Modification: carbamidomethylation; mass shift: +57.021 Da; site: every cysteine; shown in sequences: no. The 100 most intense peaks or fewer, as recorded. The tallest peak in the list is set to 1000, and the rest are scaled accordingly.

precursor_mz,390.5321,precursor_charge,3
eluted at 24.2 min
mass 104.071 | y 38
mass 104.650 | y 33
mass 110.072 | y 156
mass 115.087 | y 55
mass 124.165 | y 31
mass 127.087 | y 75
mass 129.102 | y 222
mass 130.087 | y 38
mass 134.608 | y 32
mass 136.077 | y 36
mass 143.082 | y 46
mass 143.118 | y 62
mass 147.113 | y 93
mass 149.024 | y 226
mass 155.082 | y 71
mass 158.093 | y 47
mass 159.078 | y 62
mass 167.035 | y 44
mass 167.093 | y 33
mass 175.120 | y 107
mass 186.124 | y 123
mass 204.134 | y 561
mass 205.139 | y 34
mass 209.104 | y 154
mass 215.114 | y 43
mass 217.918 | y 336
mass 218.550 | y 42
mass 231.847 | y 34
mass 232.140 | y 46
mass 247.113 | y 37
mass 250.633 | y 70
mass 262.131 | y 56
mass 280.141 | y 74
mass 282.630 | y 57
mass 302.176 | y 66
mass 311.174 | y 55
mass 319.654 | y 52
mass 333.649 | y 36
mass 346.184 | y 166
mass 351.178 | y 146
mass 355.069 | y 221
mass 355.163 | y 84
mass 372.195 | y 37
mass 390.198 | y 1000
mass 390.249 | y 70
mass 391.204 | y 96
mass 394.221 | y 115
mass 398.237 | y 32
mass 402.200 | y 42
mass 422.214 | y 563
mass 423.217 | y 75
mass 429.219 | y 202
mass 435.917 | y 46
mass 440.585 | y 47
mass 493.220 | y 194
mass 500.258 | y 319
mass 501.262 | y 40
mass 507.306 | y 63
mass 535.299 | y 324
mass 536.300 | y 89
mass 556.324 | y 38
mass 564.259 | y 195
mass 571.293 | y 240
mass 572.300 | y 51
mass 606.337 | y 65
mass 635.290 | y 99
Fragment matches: [(110.072, "imm. H"), (158.093, "y1-NH3"), (175.120, "y1"), (209.104, "b2"), (215.114, "y2-NH3"), (232.140, "y2"), (247.113, "y4²⁺"), (250.633, "y5-CH4SO²⁺"), (262.131, "b3-H2O"), (280.141, "b3"), (282.630, "y5²⁺"), (346.184, "y3"), (351.178, "b4"), (394.221, "a5"), (422.214, "b5"), (423.217, "b5+i"), (429.219, "y4-CH4SO"), (493.220, "y4"), (500.258, "y5-CH4SO"), (501.262, "y5-CH4SO+i"), (507.306, "a6"), (535.299, "b6"), (536.300, "b6+i"), (564.259, "y5"), (571.293, "y6-CH4SO"), (572.300, "y6-CH4SO+i"), (606.337, "b7"), (635.290, "y6")]
Sequence: HAAAALAAM[+15.9949]NGR (confidence 99%)
Elemental formula: C47H80N18O15S
Monoisotopic mass: 1168.5771 Da
Precursor error: -2.3 ppm
Precursor neutral mass: 1168.574 Da
Residues the ladder does not order: H1-A2

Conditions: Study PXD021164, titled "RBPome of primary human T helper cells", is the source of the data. Sample species: Homo sapiens. The study maps RNA-binding proteins (the RBPome) of primary T helper cells by UV crosslinking followed by oligo-dT RNA interactome capture and orthogonal organic phase separation. This human RNA interactome capture subset compares UV-crosslinked with non-crosslinked CD4+ T cell blasts cultured under TH0 conditions from separate donors, plus one induced regulatory T cell sample. Experimental condition: material: CD4+ T helper cells (TH0 culture); treatment: UV crosslinking; extract: oligo-dT RNA interactome capture eluate, RNase treated. Digestion was done with trypsin. Spectra were acquired by HCD fragmentation; the instrument was Q Exactive HF.